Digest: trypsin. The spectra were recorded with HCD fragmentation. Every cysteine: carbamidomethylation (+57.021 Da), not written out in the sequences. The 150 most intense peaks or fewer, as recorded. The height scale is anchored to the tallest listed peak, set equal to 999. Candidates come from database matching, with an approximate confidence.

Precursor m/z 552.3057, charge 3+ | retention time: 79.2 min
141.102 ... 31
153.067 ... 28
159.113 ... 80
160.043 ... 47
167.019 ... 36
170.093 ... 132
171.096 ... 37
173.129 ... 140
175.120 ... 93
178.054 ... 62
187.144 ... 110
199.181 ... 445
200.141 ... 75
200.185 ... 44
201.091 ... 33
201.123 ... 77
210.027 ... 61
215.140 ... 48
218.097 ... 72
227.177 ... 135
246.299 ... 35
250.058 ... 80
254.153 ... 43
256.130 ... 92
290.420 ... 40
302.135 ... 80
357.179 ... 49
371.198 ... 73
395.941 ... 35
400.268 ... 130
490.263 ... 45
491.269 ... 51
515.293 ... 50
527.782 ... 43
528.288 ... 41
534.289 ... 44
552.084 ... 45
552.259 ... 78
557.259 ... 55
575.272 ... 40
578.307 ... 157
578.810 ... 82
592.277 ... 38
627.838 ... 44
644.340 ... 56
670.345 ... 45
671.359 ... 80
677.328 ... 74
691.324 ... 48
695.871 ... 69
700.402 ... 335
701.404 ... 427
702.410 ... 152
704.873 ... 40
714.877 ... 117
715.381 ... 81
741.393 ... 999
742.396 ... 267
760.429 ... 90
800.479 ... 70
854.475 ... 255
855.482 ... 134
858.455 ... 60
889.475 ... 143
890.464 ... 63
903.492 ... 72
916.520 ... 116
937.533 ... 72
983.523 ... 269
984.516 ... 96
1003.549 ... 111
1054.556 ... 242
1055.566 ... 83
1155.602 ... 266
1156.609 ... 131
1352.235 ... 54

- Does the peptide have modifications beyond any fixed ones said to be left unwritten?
  No, nothing to report.

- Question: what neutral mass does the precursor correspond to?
  Applying (m/z − 1.00728) × 3 yields 1653.895 Da.

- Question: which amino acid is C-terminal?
  Arginine, R.

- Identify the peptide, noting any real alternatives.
  LLSSVTAELPEDKPR
Match probability: 0.99

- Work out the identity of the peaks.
  175.12 -> y1 +R; 400.27 -> y3 +KP; 515.29 -> y4 +D; 644.34 -> y5 +E; 741.39 -> y6 +P; 371.20 -> y6^2+; 854.48 -> y7 +L; 983.52 -> y8 +E; 1054.56 -> y9 +A; 527.78 -> y9^2+; 1155.60 -> y10 +T; 578.31 -> y10^2+; 627.84 -> y11^2+ +V; 671.36 -> y12^2+ +S; 714.88 -> y13^2+ +S; 227.18 -> b2 +LL; 199.18 -> a2; 173.13 -> int. LS-CO; 201.12 -> int. LS; 302.14 -> int. TAE; 200.19 -> a2 isotope; 528.29 -> y9^2+ isotope; 578.81 -> y10^2+ isotope; 715.38 -> y13^2+ isotope; 742.40 -> y6 isotope; 855.48 -> y7 isotope; 1055.57 -> y9 isotope; 1156.61 -> y10 isotope